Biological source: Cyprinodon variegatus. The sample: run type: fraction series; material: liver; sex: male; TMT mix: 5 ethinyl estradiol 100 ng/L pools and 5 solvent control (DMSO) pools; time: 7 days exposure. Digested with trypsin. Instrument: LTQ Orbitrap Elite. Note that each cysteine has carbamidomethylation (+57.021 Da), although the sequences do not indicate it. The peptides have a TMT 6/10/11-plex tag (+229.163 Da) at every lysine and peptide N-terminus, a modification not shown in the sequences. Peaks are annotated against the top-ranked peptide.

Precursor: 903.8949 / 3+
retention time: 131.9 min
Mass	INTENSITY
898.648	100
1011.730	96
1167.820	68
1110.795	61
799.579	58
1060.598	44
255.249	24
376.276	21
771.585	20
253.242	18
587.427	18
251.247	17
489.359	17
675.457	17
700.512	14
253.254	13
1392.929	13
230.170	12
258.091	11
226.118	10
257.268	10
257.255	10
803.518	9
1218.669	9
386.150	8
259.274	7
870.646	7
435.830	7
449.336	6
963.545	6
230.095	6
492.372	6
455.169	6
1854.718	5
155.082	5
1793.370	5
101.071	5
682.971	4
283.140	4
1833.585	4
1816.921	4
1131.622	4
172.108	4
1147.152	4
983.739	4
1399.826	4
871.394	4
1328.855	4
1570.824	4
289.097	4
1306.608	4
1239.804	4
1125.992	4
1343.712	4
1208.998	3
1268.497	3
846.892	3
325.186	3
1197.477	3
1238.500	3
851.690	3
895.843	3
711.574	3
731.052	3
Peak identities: y(1) = 376.276 | y(2) = 489.359 | y(4) = 675.457 | y(5) = 803.518 | y(6) = 963.545 | y(7) = 1060.598 | y(9) = 1218.669 | b(1) = 587.427 | b(2) = 700.512 | b(3) = 799.579 | b(4) = 898.648 | b(5) = 1011.730 | b(6) = 1110.795 | b(7) = 1167.820 | b(9) = 1392.929 | a(3) = 771.585 | a(4) = 870.646 | a(5) = 983.739 | int. GP = 155.082 | int. PQ = 226.118 | int. PC-CO = 230.095 | int. PC = 258.091 | int. GPQ = 283.140 | int. CQ = 289.097 | int. PQV = 325.186 | int. PCQ = 386.150 | Q immonium = 101.071 | tag ion = 230.170
Likeliest peptide: KLVVLVGPQVSAPCQSVLK, 99%
Modifications: only the fixed ones
Elemental formula: C115[13C]12H220N27[15N]3O31S
Precursor mass error: +1.2 ppm
Cleavages seen: 15 of 18
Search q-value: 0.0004
Precursor neutral mass: 2708.663 Da